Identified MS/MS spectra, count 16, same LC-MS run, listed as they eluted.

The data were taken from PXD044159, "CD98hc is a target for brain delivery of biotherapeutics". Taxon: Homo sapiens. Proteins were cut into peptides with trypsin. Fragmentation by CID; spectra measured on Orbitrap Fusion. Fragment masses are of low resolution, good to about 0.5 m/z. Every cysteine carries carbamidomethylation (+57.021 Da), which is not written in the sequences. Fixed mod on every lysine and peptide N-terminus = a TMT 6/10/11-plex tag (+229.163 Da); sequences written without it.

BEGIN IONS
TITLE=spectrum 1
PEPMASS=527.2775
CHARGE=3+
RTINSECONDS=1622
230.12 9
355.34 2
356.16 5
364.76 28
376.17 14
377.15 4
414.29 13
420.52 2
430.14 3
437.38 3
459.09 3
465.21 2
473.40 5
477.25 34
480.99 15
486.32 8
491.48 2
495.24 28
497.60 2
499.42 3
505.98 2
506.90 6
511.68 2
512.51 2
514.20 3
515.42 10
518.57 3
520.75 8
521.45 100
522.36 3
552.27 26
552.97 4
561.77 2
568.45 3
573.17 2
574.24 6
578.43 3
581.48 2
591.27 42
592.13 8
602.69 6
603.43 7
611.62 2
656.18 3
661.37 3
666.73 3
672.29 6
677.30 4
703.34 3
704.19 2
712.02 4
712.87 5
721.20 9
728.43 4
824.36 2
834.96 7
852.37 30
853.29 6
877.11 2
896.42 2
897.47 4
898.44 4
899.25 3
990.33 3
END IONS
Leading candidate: QMMTMHNTK - very high, 99%
Molecular formula: C60[13C]8H116N16[15N]2O18S3 | Backbone bonds with an ion: 6 of 8 | Protein: ATP synthase F(0) complex subunit a (MT-ATP6, P00846) | Protein positions: 56-64 | Neutral mass: 1578.811 Da
Annotated peaks: 521.45 = precursor-H2O+++, 591.27 = y3, 477.25 = y2, 852.37 = b5, 495.24 = b6++, 364.76 = y4++ or y7+++, 552.27 = b7++, 480.99 = y6++, 376.17 = y1, 721.20 = b4, 592.13 = y3 isotope, 574.24 = y3-NH3, 853.29 = b5 isotope, 377.15 = y1 isotope, 728.43 = y4, 430.14 = y5++

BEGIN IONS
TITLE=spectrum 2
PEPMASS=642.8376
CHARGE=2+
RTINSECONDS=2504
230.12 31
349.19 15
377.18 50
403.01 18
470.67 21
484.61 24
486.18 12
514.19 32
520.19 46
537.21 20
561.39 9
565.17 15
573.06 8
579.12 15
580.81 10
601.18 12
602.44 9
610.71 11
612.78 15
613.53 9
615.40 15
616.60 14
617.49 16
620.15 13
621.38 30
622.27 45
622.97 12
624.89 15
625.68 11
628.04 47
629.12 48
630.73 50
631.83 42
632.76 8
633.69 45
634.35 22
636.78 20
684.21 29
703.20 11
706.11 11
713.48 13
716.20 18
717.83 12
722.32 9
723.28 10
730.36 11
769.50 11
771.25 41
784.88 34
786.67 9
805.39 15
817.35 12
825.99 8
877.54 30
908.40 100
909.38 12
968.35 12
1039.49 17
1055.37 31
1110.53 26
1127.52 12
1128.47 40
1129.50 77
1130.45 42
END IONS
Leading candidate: FHSFGYAAR - very high, 99%
Molecular formula: C58[13C]4H86N15[15N]O14 | Backbone bonds with an ion: 8 of 8 | Protein: Heat shock 70 kDa protein 12A (HSPA12A, O43301) | Protein positions: 111-119 | Neutral mass: 1283.661 Da
Annotated peaks: 908.40 = y8, 377.18 = b1, 520.19 = b7++ or y5-NH3, 633.69 = precursor-H2O++, 771.25 = y7, 514.19 = b2, 684.21 = y6, 1110.53 = b8, 537.21 = y5, 1039.49 = b7, 805.39 = b5, 349.19 = a1, 968.35 = b6, 909.38 = y8 isotope, 601.18 = b3, 486.18 = a2, 730.36 = b4-H2O

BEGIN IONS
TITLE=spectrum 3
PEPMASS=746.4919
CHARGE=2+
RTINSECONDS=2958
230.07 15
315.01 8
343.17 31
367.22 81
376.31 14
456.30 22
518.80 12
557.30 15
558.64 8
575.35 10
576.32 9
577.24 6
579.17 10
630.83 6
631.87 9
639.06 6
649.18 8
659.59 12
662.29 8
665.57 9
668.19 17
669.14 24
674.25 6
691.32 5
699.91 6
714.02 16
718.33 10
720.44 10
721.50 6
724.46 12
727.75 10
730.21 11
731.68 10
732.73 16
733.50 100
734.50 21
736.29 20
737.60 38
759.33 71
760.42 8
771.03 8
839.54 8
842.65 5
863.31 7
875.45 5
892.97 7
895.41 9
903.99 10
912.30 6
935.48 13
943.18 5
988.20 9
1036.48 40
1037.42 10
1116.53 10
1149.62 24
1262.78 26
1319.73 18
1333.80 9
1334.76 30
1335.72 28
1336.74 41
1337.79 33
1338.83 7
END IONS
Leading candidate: LITSDKK - high, 95%
Molecular formula: C59[13C]12H125N12[15N]3O18 | Backbone bonds with an ion: 5 of 6 | Protein: Succinate--CoA ligase [ADP-forming] subunit beta, mitochondrial (SUCLA2, Q9P2R7) | Protein positions: 363-369 | Neutral mass: 1490.969 Da
Annotated peaks: 733.50 = y2, 759.33 = b5, 1036.48 = y5, 737.60 = precursor-H2O++, 343.17 = b1, 1149.62 = y6, 456.30 = b2, 734.50 = y2 isotope, 557.30 = b3, 376.31 = y1, 935.48 = y4, 518.80 = y5++, 1037.42 = y5 isotope, 575.35 = y6++, 1116.53 = b6, 760.42 = b5 isotope

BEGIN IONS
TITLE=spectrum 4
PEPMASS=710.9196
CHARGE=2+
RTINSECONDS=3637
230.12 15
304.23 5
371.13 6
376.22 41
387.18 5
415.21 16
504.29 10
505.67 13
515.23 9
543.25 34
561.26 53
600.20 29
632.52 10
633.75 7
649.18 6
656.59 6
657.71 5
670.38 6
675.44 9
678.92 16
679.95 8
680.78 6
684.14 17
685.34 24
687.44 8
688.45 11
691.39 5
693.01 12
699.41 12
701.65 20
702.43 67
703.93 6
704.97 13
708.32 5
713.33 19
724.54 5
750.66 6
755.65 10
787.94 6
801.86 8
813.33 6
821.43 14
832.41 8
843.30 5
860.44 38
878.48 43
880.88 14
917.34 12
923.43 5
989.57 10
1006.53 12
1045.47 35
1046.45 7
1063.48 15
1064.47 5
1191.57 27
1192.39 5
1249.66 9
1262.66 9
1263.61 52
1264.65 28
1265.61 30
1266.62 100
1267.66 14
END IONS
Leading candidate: GQQGLFGQK - very high, 99%
Molecular formula: C58[13C]8H107N15[15N]2O17 | Backbone bonds with an ion: 7 of 8 | Protein: Collagen alpha-1(V) chain (COL5A1, P20908) | Protein positions: 1204-1212 | Neutral mass: 1419.825 Da
Annotated peaks: 561.26 = y3, 878.48 = y6, 376.22 = y1, 860.44 = b6, 1045.47 = b8, 543.25 = b3, 600.20 = b4, 685.34 = a5, 713.33 = b5, 415.21 = b2, 821.43 = y5, 917.34 = b7, 1006.53 = y7, 989.57 = y7-NH3, 504.29 = y2, 515.23 = a3, 832.41 = a6, 1046.45 = b8 isotope, 843.30 = b6-NH3, 691.39 = y4-NH3, 708.32 = y4, 387.18 = a2

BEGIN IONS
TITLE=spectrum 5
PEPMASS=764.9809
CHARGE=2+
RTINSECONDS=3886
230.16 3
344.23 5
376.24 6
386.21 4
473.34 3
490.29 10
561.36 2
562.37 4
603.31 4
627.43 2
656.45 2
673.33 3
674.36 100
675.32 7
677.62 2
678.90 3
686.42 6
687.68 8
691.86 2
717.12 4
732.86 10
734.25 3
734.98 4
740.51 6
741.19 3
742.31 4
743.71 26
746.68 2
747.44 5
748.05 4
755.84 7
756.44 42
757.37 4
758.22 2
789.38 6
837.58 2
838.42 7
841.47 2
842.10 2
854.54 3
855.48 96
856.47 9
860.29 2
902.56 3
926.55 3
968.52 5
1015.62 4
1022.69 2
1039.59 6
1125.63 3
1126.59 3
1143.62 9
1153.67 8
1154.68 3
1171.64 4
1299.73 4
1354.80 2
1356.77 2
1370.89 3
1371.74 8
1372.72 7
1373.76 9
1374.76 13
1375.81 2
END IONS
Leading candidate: RQIIDAINK - very high, 99%
Molecular formula: C62[13C]8H123N17[15N]2O18 | Backbone bonds with an ion: 8 of 8 | Protein: Collagen alpha-3(VI) chain (COL6A3, P12111) | Protein positions: 1700-1708 | Neutral mass: 1527.947 Da
Annotated peaks: 674.36 = y4, 855.48 = b5, 490.29 = y2, 1143.62 = y8, 856.47 = b5 isotope, 1153.67 = b8, 838.42 = b5-NH3, 675.32 = y4 isotope, 376.24 = y1, 789.38 = y5, 740.51 = b4, 1039.59 = b7, 386.21 = b1, 1015.62 = y7, 603.31 = y3, 1126.59 = y8-NH3, 1154.68 = b8 isotope, 926.55 = b6, 473.34 = y2-NH3, 902.56 = y6, 627.43 = b3, 837.58 = b5-H2O

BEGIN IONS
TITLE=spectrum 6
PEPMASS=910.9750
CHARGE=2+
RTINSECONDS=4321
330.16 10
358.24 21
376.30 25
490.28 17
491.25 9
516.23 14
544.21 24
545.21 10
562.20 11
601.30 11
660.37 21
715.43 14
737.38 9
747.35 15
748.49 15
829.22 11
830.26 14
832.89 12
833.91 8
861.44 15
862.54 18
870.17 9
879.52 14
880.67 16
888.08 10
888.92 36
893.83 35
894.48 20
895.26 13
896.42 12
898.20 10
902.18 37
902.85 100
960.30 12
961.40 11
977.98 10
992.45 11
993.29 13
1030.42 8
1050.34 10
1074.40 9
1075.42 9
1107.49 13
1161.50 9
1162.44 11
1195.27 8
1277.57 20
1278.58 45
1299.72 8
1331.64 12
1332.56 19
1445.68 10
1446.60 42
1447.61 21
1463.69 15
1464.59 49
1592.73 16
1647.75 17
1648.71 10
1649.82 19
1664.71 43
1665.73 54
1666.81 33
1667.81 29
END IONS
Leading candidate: GAWGNNMNSGLNK - very high, 99%
Molecular formula: C72[13C]8H127N21[15N]2O23S | Backbone bonds with an ion: 10 of 12 | Protein: Friend leukemia integration 1 transcription factor (FLI1, Q01543) | Protein positions: 228-240 | Neutral mass: 1819.935 Da
Annotated peaks: 902.85 = precursor-NH3++, 902.18 = precursor-H2O++, 376.30 = y1, 544.21 = b3, 358.24 = b2, 660.37 = y4, 1277.57 = y10, 490.28 = y2, 861.44 = y6, 1463.69 = y11, 747.35 = y5, 516.23 = a3, 715.43 = b5, 1331.64 = b11, 960.30 = b7, 992.45 = y7, 601.30 = b4, 330.16 = a2, 1445.68 = b12, 545.21 = b3 isotope, 1161.50 = b9, 1074.40 = b8

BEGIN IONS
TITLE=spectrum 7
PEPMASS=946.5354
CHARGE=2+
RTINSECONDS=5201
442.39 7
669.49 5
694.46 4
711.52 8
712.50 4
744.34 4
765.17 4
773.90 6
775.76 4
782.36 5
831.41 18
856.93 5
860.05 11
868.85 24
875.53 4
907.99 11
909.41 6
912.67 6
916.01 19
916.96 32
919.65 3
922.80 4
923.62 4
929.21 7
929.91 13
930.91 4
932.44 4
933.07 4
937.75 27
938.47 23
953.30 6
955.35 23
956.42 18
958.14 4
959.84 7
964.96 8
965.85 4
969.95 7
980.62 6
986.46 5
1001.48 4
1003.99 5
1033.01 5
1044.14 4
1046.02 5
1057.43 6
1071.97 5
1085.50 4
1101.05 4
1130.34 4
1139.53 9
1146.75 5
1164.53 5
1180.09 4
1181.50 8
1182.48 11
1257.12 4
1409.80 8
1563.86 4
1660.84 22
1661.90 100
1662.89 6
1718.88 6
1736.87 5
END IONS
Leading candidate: IVIRPEPNLFHDGR - very high, 99%
Molecular formula: C83[13C]4H139N24[15N]O22 | Backbone bonds with an ion: 6 of 13 | Protein: Laminin subunit alpha-2 (LAMA2, P24043) | Protein positions: 2609-2622 | Neutral mass: 1891.056 Da
Annotated peaks: 955.35 = y8, 1660.84 = b12, 956.42 = y8 isotope, 831.41 = b12++, 1181.50 = y10, 711.52 = b4, 442.39 = b2, 1164.53 = y10-NH3, 669.49 = y11++, 712.50 = b4 isotope, 744.34 = y6, 694.46 = b4-NH3, 919.65 = b6-H2O

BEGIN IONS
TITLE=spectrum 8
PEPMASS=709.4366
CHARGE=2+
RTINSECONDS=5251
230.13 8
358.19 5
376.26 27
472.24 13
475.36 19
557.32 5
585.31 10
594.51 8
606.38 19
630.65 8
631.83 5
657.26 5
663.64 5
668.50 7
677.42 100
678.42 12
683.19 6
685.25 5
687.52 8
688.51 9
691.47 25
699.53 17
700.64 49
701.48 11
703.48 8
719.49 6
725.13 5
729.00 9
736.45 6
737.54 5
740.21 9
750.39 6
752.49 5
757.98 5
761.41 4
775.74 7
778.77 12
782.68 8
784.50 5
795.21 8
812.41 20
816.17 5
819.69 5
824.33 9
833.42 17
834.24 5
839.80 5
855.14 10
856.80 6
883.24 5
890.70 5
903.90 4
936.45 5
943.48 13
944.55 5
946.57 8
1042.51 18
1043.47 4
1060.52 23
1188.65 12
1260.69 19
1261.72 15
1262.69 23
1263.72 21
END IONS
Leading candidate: QNINIMVK - very high, 99%
Molecular formula: C57[13C]8H114N14[15N]2O16S | Backbone bonds with an ion: 7 of 7 | Protein: Intermembrane lipid transfer protein VPS13C (VPS13C, Q709C8) | Protein positions: 2191-2198 | Neutral mass: 1416.859 Da
Annotated peaks: 700.64 = precursor-H2O++, 376.26 = y1, 1060.52 = y7, 812.41 = b5, 475.36 = y2, 606.38 = y3, 1042.51 = b7, 833.42 = y5, 472.24 = b2, 943.48 = b6, 585.31 = b3, 946.57 = y6, 719.49 = y4, 834.24 = y5 isotope, 944.55 = b6 isotope, 557.32 = a3, 784.50 = a5

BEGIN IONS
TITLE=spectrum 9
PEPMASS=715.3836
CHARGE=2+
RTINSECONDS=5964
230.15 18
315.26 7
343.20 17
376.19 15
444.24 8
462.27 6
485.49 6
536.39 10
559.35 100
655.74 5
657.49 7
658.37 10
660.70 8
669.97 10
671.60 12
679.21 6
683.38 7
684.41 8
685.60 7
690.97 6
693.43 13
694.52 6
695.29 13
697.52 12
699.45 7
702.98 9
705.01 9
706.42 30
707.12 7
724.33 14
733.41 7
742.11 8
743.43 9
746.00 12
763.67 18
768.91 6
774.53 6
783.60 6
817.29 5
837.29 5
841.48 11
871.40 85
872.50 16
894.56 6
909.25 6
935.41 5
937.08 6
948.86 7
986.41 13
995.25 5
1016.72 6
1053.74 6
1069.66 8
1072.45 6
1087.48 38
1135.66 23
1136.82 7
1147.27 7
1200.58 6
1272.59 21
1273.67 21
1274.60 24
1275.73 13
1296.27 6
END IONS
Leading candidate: ITDFGMCK - very high, 99%
Molecular formula: C57[13C]8H106N12[15N]2O17S2 | Backbone bonds with an ion: 6 of 7 | Protein: Protein kinase C gamma type (PRKCG, P05129) | Protein positions: 496-503 | Neutral mass: 1428.753 Da
Annotated peaks: 559.35 = b3, 871.40 = y5, 1087.48 = y7, 343.20 = b1, 872.50 = y5 isotope, 376.19 = y1, 724.33 = y4, 986.41 = y6, 536.39 = y2, 444.24 = b2, 315.26 = a1, 894.56 = b6

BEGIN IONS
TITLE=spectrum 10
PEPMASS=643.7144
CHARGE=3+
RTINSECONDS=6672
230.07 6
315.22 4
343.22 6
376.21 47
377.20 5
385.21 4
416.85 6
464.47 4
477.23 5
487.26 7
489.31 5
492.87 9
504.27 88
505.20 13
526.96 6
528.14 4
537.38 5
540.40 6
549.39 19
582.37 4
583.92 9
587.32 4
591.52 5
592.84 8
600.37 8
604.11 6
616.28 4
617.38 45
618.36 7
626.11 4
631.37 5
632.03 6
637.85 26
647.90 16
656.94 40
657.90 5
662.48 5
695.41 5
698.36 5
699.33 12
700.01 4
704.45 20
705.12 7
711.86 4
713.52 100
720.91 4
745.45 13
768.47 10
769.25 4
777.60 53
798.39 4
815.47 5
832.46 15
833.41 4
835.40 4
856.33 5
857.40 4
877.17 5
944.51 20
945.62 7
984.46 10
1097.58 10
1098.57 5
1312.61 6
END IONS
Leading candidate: YAKYAEQIQK - high, 90%
Molecular formula: C81[13C]12H148N17[15N]3O23 | Backbone bonds with an ion: 5 of 9 | Protein: BLOC-1-related complex subunit 5 (BORCS5, Q969J3) | Protein positions: 139-148 | Neutral mass: 1928.121 Da
Annotated peaks: 713.52 = b8++, 504.27 = y2, 777.60 = b9++, 376.21 = y1, 617.38 = y3, 656.94 = b7++, 637.85 = precursor-H2O+++, 704.45 = b8-H2O++, 647.90 = b7-H2O++, 745.45 = y4, 505.20 = y2 isotope, 768.47 = b9-H2O++, 984.46 = b4, 583.92 = b6-H2O++, 492.87 = b4++, 592.84 = b6++, 600.37 = y3-NH3, 618.36 = y3 isotope, 487.26 = y2-NH3, 1312.61 = b7, 377.20 = y1 isotope

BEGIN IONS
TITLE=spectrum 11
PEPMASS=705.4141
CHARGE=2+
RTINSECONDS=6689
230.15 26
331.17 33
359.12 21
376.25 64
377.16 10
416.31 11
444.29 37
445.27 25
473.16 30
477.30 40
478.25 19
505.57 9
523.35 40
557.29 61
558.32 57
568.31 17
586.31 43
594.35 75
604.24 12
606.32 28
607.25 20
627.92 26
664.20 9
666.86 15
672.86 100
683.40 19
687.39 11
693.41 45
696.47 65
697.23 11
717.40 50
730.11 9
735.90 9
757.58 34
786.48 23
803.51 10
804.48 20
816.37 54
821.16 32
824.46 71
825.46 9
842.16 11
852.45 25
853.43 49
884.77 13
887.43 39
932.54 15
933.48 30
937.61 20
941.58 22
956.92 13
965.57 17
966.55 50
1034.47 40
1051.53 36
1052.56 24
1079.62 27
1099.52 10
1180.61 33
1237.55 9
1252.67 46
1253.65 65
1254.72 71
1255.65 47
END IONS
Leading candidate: ENIMVAFK - very high, 99%
Molecular formula: C59[13C]8H110N12[15N]2O16S | Backbone bonds with an ion: 7 of 7 | Protein: Aquaporin-4 (AQP4, P55087) | Protein positions: 20-27 | Neutral mass: 1408.814 Da
Annotated peaks: 594.35 = y3, 824.46 = y5, 696.47 = precursor-H2O++, 376.25 = y1, 816.37 = b5, 717.40 = b4, 693.41 = y4, 586.31 = b3, 523.35 = y2, 1034.47 = b7, 887.43 = b6, 1051.53 = y7, 331.17 = a1, 473.16 = b2, 1052.56 = y7 isotope, 359.12 = b1, 937.61 = y6, 568.31 = b3-H2O, 377.16 = y1 isotope, 825.46 = y5 isotope

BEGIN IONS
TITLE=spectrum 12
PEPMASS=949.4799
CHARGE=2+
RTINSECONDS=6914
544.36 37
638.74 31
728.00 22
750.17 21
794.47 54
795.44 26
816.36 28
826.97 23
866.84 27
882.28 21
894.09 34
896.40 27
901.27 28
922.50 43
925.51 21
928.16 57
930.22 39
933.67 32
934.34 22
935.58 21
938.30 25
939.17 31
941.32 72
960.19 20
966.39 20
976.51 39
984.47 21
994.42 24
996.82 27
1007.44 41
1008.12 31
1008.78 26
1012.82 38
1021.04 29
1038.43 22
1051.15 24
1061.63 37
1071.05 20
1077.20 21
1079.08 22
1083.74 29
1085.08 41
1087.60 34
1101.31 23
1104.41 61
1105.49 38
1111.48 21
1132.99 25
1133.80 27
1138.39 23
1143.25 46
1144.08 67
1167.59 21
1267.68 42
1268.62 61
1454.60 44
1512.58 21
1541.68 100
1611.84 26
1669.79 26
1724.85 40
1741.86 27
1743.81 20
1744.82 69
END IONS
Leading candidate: QSWGQCQPFYVLR - high, 90%
Molecular formula: C84[13C]4H129N22[15N]O22S | Backbone bonds with an ion: 4 of 12 | Protein: Isoform 6 of Nephronectin (NPNT, Q6UXI9-6) | Protein positions: 51-63 | Neutral mass: 1896.945 Da
Annotated peaks: 941.32 = precursor-NH3++, 1104.41 = b7, 794.47 = y6, 922.50 = y7, 1267.68 = y10, 976.51 = b6, 1105.49 = b7 isotope, 816.36 = b5, 795.44 = y6 isotope

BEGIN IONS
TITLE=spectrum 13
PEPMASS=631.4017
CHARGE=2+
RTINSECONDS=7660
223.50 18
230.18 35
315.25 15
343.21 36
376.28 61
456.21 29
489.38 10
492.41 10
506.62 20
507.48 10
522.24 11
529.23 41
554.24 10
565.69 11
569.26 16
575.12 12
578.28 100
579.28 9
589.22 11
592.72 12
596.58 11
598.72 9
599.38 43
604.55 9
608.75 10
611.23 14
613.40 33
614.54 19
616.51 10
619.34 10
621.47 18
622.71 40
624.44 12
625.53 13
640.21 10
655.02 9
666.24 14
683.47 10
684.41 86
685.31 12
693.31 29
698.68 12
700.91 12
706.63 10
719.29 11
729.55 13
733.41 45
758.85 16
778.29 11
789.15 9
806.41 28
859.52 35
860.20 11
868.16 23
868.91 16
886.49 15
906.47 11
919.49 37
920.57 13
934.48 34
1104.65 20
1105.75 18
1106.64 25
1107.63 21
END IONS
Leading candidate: LLLDAMK - very high, 99%
Molecular formula: C52[13C]8H106N10[15N]2O14S | Backbone bonds with an ion: 5 of 6 | Protein: Mitochondrial inner membrane protease ATP23 homolog (ATP23, Q9Y6H3) | Protein positions: 68-74 | Neutral mass: 1260.789 Da
Annotated peaks: 578.28 = y3, 684.41 = b4, 376.28 = y1, 622.71 = precursor-H2O++, 919.49 = y6, 343.21 = b1, 456.21 = b2, 693.31 = y4, 806.41 = y5, 569.26 = b3, 886.49 = b6, 315.25 = a1, 920.57 = y6 isotope, 685.31 = b4 isotope, 579.28 = y3 isotope

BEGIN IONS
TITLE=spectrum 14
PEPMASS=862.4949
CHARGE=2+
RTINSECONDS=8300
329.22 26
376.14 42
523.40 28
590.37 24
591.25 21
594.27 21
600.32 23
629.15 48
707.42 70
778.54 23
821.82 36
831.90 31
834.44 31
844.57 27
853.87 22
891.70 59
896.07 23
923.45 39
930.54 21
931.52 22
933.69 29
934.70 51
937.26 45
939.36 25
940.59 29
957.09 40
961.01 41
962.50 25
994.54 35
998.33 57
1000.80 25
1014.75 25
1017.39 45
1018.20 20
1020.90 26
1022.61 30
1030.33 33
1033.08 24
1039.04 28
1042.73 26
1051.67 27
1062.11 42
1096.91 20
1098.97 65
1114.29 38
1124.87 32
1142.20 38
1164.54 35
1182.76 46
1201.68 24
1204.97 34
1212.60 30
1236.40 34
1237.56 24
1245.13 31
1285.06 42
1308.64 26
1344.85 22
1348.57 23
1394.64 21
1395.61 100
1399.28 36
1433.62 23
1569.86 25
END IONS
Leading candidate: WAAGSVTDLAFK - high, 90%
Molecular formula: C75[13C]8H128N16[15N]2O21 | Backbone bonds with an ion: 7 of 11 | Protein: Histone deacetylase 7 (HDAC7, Q8WUI4) | Protein positions: 640-651 | Neutral mass: 1722.975 Da
Annotated peaks: 707.42 = y4, 1017.39 = b8, 376.14 = y1, 923.45 = y6, 1022.61 = y7, 523.40 = y2, 1308.64 = y11, 1201.68 = b10, 1348.57 = b11, 594.27 = y3, 1018.20 = b8 isotope

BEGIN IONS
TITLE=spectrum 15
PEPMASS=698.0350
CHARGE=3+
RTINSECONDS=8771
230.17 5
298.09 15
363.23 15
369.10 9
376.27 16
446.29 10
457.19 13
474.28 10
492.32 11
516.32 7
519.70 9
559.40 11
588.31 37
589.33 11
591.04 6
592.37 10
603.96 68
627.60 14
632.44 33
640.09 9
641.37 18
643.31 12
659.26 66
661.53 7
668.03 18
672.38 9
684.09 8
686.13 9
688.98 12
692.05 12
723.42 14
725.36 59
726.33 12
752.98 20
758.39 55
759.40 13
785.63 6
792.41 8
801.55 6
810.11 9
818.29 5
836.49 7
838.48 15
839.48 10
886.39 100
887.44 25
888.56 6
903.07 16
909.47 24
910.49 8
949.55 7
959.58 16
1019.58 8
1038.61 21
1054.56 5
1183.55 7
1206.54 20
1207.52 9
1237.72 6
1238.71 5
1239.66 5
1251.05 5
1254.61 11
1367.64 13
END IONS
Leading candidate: INWDQPAEAIHNWIR - very high, 99%
Molecular formula: C93[13C]4H143N26[15N]O25 | Backbone bonds with an ion: 12 of 14 | Protein: Cytosolic 10-formyltetrahydrofolate dehydrogenase (ALDH1L1, O75891) | Protein positions: 211-225 | Neutral mass: 2091.083 Da
Annotated peaks: 886.39 = b5, 603.96 = y10++, 725.36 = y5, 758.39 = b4, 588.31 = y4, 887.44 = b5 isotope, 909.47 = y7, 1038.61 = y8, 752.98 = b11++, 1206.54 = y10, 668.03 = y11++, 959.58 = b14++, 903.07 = b13++, 363.23 = y5++, 838.48 = y6, 1367.64 = b10, 457.19 = b2 or y3-NH3, 759.40 = b4 isotope, 643.31 = b3, 692.05 = precursor-H2O+++, 726.33 = y5 isotope, 1254.61 = b9, 589.33 = y4 isotope, 839.48 = y6 isotope, 592.37 = b8++, 474.28 = y3, 810.11 = b12++, 519.70 = y8++, 1207.52 = y10 isotope, 910.49 = y7 isotope, 1183.55 = b8, 1054.56 = b7, 818.29 = y13++

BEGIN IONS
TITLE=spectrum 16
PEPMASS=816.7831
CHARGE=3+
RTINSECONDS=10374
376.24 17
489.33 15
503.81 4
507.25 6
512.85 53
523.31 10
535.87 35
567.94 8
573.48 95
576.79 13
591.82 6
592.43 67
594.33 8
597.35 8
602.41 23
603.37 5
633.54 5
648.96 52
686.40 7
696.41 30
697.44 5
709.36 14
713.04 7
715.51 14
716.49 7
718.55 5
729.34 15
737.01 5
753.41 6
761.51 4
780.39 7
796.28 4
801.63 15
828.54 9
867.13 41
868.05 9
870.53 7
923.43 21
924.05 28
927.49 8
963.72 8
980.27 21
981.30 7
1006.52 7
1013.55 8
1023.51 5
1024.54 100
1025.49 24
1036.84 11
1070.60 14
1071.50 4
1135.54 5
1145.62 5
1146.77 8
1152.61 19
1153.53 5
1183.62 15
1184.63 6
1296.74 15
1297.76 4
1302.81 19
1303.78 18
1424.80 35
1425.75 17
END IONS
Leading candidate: GPNVVGPYGLLQPFADAM[+15.9949]K - very high, 99%
Molecular formula: C107[13C]8H180N24[15N]2O30S | Backbone bonds with an ion: 14 of 18 | Protein: NADH-ubiquinone oxidoreductase chain 1 (MT-ND1, P03886) | Protein positions: 36-54 | Neutral mass: 2447.327 Da
Annotated peaks: 1024.54 = y7, 592.43 = b10++, 512.85 = y7++, 648.96 = b11++, 535.87 = b9++, 1424.80 = b12, 696.41 = b5, 1025.49 = y7 isotope, 1152.61 = y8, 376.24 = y1, 1425.75 = b12 isotope, 1183.62 = b10, 1296.74 = b11, 1070.60 = b9, 709.36 = y4, 576.79 = y8++, 1036.84 = b18++, 523.31 = y2, 1013.55 = b8, 594.33 = y3, 597.35 = b4, 963.72 = b17++, 927.49 = y6, 780.39 = y5, 1006.52 = y7-H2O, 870.53 = b15++, 713.04 = b12++, 753.41 = b6, 1184.63 = b10 isotope, 1135.54 = y8-NH3, 1153.53 = y8 isotope, 633.54 = y9++, 718.55 = y11++, 697.44 = b5 isotope, 761.51 = b13++, 1297.76 = b11 isotope, 1071.50 = b9 isotope